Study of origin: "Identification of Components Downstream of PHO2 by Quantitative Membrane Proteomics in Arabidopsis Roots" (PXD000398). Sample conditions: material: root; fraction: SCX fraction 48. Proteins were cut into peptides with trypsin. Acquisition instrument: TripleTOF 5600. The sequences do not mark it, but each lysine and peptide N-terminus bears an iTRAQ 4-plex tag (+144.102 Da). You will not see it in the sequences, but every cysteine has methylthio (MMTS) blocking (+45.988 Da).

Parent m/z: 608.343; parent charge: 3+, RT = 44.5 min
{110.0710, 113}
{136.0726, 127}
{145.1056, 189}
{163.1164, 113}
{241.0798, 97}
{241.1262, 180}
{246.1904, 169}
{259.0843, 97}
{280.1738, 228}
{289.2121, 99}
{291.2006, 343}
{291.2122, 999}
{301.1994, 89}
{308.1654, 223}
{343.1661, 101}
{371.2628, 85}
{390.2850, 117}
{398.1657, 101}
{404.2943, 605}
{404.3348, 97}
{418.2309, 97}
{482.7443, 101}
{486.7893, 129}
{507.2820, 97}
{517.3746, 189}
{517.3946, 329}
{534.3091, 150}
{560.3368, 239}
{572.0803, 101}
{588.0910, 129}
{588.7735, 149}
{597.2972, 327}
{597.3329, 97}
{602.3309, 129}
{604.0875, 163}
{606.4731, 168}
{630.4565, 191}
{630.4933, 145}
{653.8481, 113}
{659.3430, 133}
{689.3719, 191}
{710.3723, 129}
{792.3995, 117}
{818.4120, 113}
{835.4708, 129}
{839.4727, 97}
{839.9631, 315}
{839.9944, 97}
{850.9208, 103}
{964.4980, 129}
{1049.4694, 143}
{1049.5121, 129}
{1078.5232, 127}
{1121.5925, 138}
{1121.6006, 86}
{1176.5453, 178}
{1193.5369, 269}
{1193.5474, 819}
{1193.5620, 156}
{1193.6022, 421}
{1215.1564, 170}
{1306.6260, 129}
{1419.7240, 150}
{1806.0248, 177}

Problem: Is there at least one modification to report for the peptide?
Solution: None to report.

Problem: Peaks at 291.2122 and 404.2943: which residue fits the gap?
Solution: The difference is 113.0821, which corresponds to leucine or isoleucine (L/I), residue mass 113.0841.

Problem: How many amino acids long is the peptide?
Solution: Residues: 12.

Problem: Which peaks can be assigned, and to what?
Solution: y(1)+ +K (291.2122); y(2)+ +I (404.2943); y(3)+ +L (517.3746); y(4)+ +L (630.4565); b(5)++ (418.2309); b(6)+ +E (964.4980); b(6)++ (482.7443); b(7)+ +N (1078.5232); b(8)+ +D (1193.5620); b(9)+ +L (1306.6260); b(10)+ +L (1419.7240); b(10)++ (710.3723); b(3)-NH3+ (560.3368); b(4)-NH3+ (689.3719); b(5)-NH3+ (818.4120); b(8)-NH3+ (1176.5453); b(8)-NH3++ (588.7735); a(1)+ (280.1738); precursor-H2O+++ (602.3309)

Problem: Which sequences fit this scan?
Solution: YIREEENDLLIK
Assignment confidence: 99%

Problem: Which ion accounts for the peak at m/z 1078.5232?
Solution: The identity of the m/z 1078.5232 peak is b(7)+: the first 7 residues (YIREEEN), charge 1+.

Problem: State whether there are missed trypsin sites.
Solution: Missed after R3; count 1.